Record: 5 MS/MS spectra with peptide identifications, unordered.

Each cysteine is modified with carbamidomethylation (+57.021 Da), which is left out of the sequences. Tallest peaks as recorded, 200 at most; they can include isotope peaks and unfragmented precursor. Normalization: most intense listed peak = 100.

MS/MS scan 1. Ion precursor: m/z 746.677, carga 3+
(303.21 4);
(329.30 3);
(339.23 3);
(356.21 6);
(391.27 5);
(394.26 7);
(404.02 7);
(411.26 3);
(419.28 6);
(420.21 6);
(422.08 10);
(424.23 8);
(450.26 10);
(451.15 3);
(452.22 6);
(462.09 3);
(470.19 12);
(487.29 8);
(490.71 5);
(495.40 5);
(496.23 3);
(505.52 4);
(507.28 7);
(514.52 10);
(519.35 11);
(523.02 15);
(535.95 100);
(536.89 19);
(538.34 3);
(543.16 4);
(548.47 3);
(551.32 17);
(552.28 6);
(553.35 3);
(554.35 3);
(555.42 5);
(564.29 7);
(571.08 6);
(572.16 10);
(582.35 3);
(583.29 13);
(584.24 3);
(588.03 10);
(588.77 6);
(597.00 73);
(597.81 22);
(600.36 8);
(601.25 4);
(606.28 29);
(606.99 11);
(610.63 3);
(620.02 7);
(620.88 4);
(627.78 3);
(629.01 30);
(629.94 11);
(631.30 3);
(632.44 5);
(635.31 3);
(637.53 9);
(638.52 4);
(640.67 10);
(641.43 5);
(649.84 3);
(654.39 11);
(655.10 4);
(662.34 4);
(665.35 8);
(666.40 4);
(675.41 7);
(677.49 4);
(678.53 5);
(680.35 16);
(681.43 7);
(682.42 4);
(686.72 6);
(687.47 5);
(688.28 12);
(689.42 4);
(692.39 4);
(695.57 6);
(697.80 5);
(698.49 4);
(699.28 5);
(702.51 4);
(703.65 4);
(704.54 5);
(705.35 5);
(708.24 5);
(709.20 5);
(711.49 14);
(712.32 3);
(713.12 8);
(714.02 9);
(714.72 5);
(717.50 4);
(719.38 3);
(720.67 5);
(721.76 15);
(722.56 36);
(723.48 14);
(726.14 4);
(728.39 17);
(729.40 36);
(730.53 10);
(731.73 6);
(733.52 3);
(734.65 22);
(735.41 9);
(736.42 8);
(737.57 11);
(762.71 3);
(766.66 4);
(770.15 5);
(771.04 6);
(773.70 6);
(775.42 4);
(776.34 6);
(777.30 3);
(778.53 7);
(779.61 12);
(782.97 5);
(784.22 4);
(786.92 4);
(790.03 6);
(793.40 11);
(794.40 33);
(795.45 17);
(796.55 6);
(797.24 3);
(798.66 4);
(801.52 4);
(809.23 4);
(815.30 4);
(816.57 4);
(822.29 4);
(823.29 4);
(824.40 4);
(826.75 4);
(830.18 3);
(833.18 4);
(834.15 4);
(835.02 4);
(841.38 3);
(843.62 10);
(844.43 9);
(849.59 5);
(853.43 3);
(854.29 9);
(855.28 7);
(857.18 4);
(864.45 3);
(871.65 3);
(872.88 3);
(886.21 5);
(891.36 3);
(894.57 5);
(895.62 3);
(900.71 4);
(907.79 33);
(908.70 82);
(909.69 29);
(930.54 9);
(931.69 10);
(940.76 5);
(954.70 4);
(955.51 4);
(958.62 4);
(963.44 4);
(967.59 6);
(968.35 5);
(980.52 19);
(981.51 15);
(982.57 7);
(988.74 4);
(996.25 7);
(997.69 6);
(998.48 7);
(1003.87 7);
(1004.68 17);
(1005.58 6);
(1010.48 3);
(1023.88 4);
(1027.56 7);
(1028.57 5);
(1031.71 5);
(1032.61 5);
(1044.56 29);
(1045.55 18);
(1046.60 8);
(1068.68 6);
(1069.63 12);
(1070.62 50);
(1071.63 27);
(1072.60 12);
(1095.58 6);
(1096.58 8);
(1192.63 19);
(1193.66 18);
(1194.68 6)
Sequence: TKVKDDNENPDWNETFGAR as its M+2 isotope (98%)
Fragment assignments: 597.00 is y10++; 794.40 is y7; 629.01 is b11++; 1044.56 is b9; 980.52 is y8; 1192.63 is y10; 1045.55 is b9 M+1; 1193.66 is y10 M+1; 551.32 is y5; 795.45 is y7 M+1; 680.35 is y6; 523.02 is b9++; 843.62 is b14++; 450.26 is y4; 930.54 is b8; 681.43 is y6 M+1; 552.28 is y5 M+1; 1095.58 is y9; 687.47 is b6; 801.52 is b7; 303.21 is y3; 451.15 is y4 M+1; 329.30 is b3

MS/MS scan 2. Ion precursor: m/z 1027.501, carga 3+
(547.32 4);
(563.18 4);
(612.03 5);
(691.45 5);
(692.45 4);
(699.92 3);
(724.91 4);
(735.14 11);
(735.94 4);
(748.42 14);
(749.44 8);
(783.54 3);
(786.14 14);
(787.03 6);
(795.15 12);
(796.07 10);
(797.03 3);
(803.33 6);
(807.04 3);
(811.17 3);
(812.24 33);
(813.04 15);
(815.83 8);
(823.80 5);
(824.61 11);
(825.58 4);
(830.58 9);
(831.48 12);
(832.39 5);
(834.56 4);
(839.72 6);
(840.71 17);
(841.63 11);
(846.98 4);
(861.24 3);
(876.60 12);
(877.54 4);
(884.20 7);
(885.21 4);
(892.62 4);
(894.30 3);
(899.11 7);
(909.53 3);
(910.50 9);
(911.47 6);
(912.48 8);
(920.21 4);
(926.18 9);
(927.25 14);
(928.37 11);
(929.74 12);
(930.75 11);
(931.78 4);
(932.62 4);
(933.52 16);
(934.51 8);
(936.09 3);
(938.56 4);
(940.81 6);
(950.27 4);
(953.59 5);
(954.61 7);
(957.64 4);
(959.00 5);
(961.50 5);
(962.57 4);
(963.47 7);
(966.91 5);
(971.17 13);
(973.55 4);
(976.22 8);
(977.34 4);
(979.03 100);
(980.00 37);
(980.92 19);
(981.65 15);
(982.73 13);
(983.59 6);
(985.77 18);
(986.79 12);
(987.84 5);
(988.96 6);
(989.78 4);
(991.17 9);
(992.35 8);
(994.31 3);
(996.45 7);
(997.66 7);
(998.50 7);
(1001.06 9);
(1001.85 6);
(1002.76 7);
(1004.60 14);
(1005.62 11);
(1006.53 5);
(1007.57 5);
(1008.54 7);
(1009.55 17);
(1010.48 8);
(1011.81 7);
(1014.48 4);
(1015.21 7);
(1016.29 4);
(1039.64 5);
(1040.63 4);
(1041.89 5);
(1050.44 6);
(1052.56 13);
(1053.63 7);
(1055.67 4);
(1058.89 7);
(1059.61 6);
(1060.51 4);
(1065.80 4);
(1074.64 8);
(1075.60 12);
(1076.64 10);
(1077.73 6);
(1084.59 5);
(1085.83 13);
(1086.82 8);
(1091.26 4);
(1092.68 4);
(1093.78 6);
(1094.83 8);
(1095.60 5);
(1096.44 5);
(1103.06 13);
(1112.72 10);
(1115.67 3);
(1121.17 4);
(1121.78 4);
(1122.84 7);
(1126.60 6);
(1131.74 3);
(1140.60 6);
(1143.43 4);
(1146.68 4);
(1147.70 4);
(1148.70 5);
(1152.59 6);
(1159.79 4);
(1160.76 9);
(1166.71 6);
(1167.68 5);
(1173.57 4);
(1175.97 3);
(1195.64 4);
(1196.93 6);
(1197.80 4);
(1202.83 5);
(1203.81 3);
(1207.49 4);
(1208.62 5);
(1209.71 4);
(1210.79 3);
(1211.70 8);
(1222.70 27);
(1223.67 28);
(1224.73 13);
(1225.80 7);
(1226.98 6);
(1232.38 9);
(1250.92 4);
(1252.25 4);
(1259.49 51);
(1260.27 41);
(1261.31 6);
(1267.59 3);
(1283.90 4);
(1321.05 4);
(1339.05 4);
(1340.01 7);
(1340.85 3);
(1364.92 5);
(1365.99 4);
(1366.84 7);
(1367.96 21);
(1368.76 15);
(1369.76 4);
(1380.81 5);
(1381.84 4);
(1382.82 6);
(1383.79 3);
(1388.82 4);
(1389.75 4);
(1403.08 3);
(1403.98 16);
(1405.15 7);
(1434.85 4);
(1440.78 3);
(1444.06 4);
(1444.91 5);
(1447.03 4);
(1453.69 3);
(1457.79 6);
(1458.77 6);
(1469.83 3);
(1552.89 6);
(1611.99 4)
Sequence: VPLLEDTAAAASSSSGPGPGPAAAAGGAGGSCVLR as its M+1 isotope (90%)
Fragment assignments: 812.24 is y19++; 1223.67 is b30++; 840.71 is y20++; 933.52 is y10; 981.65 is b10; 1004.60 is y11; 748.42 is y7; 1085.83 is y26++; 1052.56 is b11; 971.17 is y23++; 876.60 is y9; 831.48 is y20-H2O++; 1075.60 is y12; 735.14 is y17++; 1005.62 is y11 M+1; 910.50 is b9; 749.44 is y7 M+1; 934.51 is y10 M+1; 1053.63 is b11 M+1; 1457.79 is b16; 1458.77 is b16 M+1; 911.47 is b9 M+1; 691.45 is y6; 1146.68 is y13; 877.54 is y9 M+1; 547.32 is y4; 1147.70 is y13 M+1

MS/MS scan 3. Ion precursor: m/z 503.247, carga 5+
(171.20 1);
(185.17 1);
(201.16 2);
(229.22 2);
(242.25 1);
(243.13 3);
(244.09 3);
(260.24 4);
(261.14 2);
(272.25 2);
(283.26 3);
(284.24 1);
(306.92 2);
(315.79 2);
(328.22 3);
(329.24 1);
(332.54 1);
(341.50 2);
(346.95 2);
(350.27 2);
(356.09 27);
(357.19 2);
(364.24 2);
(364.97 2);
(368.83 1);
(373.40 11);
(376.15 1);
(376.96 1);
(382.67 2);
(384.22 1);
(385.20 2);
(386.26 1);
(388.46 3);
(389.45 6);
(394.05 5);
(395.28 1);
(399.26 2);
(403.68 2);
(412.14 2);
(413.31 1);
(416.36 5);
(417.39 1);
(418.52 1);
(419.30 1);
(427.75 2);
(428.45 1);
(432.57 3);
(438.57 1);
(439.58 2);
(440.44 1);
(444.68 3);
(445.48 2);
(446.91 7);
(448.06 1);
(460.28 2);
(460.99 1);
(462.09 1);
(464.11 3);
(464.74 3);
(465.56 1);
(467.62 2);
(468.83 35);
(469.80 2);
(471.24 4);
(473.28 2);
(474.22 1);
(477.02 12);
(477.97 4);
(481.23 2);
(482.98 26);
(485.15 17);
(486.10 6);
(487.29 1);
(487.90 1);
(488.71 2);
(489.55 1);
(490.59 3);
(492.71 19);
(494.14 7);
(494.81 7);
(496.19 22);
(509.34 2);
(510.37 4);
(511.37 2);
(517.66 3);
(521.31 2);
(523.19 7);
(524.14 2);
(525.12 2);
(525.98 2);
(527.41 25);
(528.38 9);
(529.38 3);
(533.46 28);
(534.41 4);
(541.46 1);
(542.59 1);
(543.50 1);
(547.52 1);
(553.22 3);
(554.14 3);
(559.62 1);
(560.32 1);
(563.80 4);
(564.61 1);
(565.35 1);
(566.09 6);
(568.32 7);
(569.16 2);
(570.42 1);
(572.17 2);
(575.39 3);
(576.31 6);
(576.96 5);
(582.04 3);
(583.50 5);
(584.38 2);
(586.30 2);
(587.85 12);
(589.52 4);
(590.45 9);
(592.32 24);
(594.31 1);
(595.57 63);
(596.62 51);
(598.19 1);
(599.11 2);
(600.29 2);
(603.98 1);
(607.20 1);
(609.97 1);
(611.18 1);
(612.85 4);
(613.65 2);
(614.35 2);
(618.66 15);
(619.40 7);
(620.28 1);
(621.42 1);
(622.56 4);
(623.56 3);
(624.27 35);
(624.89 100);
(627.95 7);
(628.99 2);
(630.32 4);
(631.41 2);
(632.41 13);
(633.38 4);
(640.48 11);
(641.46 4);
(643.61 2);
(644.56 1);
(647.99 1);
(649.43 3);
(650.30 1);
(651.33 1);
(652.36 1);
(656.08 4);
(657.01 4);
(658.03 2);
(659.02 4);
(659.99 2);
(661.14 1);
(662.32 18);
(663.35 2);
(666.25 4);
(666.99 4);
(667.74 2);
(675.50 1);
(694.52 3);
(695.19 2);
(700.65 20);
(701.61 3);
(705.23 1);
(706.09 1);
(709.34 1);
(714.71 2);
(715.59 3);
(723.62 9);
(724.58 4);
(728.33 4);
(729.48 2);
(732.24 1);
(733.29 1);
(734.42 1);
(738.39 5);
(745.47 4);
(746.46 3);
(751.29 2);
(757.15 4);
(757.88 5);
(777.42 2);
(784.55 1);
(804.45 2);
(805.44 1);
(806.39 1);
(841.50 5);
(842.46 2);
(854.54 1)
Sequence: KLGLDLSGCHIHNPNSSDRFDK as its M+2 isotope (98%)
Fragment assignments: 595.57 is y15+++; 624.27 is y16+++; 533.46 is y9++; 482.98 is b13+++; 527.41 is b5; 700.65 is y18+++; 662.32 is y5-H2O or y17+++; 640.48 is b6; 590.45 is y10++; 723.62 is b13++; 528.38 is b5 M+1; 641.46 is b6 M+1

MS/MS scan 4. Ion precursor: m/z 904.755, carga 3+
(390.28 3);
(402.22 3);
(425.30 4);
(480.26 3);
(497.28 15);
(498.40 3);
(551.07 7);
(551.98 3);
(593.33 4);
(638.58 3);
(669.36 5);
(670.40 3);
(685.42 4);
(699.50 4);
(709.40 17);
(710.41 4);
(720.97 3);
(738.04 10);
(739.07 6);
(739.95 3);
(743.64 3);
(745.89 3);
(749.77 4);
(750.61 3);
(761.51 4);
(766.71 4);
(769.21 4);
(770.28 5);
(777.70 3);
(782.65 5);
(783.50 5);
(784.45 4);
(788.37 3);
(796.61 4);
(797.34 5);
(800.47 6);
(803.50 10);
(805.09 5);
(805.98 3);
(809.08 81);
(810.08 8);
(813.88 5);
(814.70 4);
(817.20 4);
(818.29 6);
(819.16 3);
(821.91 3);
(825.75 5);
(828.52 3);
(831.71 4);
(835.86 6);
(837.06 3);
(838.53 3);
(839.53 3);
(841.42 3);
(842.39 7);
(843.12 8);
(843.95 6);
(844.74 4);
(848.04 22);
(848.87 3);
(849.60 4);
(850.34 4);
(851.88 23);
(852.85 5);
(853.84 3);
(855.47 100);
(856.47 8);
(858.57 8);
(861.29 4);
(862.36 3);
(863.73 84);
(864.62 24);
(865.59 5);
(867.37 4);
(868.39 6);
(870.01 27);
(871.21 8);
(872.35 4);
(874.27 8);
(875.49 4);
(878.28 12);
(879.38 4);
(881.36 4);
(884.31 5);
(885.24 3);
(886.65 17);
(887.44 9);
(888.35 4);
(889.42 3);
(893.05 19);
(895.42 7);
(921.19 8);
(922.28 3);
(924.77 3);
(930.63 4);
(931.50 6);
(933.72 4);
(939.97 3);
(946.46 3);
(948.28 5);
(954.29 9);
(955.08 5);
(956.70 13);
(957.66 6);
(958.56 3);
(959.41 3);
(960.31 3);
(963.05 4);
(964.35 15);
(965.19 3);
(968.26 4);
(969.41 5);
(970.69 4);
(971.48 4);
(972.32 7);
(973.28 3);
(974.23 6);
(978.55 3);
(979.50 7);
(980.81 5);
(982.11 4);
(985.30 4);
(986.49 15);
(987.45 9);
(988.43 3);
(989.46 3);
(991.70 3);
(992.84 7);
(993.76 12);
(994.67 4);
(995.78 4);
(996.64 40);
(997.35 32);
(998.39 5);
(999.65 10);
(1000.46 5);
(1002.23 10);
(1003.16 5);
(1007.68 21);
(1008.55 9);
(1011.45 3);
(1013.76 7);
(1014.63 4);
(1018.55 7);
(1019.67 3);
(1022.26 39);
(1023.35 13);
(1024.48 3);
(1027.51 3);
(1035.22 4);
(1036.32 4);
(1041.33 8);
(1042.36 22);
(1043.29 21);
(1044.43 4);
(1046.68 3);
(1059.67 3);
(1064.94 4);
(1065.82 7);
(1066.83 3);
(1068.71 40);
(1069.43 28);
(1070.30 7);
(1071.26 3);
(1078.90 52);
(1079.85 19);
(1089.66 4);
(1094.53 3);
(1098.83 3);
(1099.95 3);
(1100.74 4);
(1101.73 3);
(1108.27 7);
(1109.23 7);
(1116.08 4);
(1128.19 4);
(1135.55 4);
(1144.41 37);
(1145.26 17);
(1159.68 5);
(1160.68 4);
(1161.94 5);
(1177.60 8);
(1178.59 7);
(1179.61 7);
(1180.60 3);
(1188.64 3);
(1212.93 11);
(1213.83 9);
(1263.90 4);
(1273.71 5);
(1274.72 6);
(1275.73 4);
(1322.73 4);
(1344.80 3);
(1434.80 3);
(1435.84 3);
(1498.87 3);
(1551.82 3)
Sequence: WTHMLMADARPELYTWPDGQHR as its M+1 isotope (99%)
Fragment assignments: 863.73 is y14++; 809.08 is y20+++; 1078.90 is y18++; 996.64 is y8; 1022.26 is y17++; 1144.41 is y19++; 709.40 is y6; 986.49 is b8; 497.28 is y4; 956.70 is y16++; 1212.93 is y20++; 1002.23 is b16++; 987.45 is b8 M+1; 895.42 is y7; 800.47 is b6; 669.36 is b5; 710.41 is y6 M+1; 425.30 is b3; 498.40 is y4 M+1

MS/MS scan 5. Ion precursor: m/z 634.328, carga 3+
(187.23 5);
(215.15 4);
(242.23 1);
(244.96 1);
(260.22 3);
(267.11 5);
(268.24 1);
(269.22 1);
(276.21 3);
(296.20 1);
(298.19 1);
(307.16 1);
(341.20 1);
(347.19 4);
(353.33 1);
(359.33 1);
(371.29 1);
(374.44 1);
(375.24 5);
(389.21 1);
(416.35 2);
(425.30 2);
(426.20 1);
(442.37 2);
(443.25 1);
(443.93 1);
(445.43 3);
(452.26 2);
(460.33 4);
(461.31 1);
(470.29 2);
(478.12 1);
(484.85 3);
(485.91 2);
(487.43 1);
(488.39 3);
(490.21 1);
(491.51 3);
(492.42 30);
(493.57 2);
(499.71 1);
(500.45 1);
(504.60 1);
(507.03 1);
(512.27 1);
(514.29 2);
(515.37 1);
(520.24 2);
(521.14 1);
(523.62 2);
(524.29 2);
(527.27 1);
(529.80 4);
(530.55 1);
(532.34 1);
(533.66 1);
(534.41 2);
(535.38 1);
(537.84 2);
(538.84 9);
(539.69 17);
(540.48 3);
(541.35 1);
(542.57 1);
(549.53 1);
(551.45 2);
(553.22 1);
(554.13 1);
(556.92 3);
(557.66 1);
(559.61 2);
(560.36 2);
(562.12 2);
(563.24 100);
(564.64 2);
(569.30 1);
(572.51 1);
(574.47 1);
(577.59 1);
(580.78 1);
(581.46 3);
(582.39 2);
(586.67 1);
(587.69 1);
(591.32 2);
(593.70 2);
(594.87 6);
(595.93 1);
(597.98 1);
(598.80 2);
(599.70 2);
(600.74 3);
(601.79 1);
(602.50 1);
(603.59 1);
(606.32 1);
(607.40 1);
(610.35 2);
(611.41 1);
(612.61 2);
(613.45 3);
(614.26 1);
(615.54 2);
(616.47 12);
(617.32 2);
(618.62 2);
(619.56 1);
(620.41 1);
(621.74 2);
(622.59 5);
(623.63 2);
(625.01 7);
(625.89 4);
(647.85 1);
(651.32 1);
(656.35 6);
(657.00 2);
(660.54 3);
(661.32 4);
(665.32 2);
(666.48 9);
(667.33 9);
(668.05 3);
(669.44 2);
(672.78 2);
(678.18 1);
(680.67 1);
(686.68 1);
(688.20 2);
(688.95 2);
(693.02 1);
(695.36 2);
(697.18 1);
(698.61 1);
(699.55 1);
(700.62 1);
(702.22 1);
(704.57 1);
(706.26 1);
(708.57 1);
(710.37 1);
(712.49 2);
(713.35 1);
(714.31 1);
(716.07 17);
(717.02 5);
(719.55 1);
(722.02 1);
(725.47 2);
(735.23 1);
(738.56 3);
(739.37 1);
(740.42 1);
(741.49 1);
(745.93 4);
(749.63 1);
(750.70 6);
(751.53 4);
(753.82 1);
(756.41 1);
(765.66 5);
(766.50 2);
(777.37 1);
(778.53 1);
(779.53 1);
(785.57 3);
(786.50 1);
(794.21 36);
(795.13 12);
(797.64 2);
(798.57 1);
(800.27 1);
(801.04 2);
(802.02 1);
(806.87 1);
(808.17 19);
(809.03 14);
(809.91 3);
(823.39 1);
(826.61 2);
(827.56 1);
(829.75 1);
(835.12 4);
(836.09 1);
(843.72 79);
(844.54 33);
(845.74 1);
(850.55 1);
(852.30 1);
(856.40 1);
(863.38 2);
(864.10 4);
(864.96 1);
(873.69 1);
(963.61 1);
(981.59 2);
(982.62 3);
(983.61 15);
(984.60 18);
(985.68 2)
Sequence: TIVGVVAHCHNMGVIHR as its M+1 isotope (99%)
Fragment assignments: 843.72 is y15++; 794.21 is y14++; 716.07 is y12++; 666.48 is y11++; 187.23 is a2; 215.15 is b2; 581.46 is y5; 452.26 is b5-H2O; 712.49 is y6; 713.35 is y6 M+1

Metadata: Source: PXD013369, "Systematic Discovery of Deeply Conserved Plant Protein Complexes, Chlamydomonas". The sample under study is from Chlamydomonas reinhardtii. Sample conditions: run type: fraction series; strain: UTEX 2337 (cell wall-less); material: whole cells; extract: nuclear extract (CelLytic PN kit); method: size exclusion fractionation (BioSep-SEC-s4000), Orbitrap Fusion; fraction: 34. Protein cleavage by trypsin. Fragment tolerance: 0.5 m/z.